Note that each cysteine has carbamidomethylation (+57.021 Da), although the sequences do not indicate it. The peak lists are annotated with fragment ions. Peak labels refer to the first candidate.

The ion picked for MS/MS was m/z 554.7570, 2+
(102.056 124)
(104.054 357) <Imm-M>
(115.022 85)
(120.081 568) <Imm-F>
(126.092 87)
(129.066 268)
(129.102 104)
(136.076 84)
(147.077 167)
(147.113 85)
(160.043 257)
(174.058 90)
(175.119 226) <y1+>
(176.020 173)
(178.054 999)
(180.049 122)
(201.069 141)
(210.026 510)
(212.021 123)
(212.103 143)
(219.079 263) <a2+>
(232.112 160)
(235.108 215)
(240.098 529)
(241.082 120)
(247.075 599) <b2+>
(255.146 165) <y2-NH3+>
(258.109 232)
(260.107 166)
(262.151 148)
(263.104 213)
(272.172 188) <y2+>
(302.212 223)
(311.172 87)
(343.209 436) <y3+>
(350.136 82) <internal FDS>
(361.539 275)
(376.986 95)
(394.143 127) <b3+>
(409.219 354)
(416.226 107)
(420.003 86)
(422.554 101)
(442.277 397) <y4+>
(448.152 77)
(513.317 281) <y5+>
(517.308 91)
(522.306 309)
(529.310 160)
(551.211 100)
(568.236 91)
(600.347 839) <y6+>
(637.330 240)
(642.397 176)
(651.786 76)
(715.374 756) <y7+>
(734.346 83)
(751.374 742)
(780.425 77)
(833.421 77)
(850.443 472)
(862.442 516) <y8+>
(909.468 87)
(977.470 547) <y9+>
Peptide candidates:
1. MDFDSAVAPR, confident
Elemental formula: C47H73N13O16S | Precursor mass error: -2.2 ppm | Bond coverage: 9 of 9 | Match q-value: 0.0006 | Source protein: DNA topoisomerase 2-alpha (TOP2A, P11388) | Protein positions: 1500-1509 | Species: Homo sapiens | Measured neutral mass: 1107.499 Da | Termini: one end was not made by the enzyme

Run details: In terms of species, the sample is from Homo sapiens. The sample: strain: NB4; material: cells; extract: neutravidin pulldown of biotinylated proteins; method: BioID, label-free DDA, Q Exactive HF-X. Proteolytic enzyme: trypsin. Method used for fragmentation: HCD.